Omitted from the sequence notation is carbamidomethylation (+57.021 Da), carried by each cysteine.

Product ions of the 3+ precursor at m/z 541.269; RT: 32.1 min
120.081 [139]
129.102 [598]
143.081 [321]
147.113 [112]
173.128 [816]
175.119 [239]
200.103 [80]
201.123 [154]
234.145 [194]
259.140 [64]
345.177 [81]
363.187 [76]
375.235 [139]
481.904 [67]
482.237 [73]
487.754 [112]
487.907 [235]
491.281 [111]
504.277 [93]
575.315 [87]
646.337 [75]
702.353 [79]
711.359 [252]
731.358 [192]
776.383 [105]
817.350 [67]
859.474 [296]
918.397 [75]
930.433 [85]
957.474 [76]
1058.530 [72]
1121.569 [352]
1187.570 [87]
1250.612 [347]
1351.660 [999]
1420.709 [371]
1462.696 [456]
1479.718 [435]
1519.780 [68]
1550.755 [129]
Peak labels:
* 120.081 = F immonium
* 143.081 = b2
* 175.119 = y1
* 200.103 = internal AQ
* 259.140 = y2-NH3
* 375.235 = y3
* 487.754 = y8^2
* 504.277 = y4
* 575.315 = y5
* 731.358 = y12-H2O^2
* 859.474 = y7
* 957.474 = y8-NH3
* 1121.569 = y9
* 1250.612 = y10
* 1351.660 = y11
* 1462.696 = y12-NH3
* 1479.718 = y12
* 1550.755 = y13
Best candidate: AAQTEFDRQAEVTR
Conf.: 0.99
Lower-ranked matches: none
Chemical formula: C67H108N22O25
Backbone bonds with an ion: 11 of 13
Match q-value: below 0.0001
Protein match: Endophilin-B2 (Sh3glb2, Q5PPJ9)
Observed mass: 1620.785 Da
Order not fixed by the main ion series: R8-Q9, V12-T13
Probable second peptide in the scan: TVEMRDGEVIKESK (3+), giving y1 147.113, b2 201.123, y2 234.145, y3 363.187, y4 491.281, b8 918.397, y12 1420.709, y13 1519.780

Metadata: This sample is of Rattus norvegicus origin. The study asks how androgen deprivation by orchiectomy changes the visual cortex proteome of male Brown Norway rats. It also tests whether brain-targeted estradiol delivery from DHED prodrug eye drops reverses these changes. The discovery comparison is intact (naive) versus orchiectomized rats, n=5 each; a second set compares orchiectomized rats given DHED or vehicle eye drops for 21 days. Experimental condition: strain: Brown Norway; material: visual cortex; treatment: orchiectomy. Proteolysis was carried out with trypsin. MS instrument: Orbitrap Exploris 480.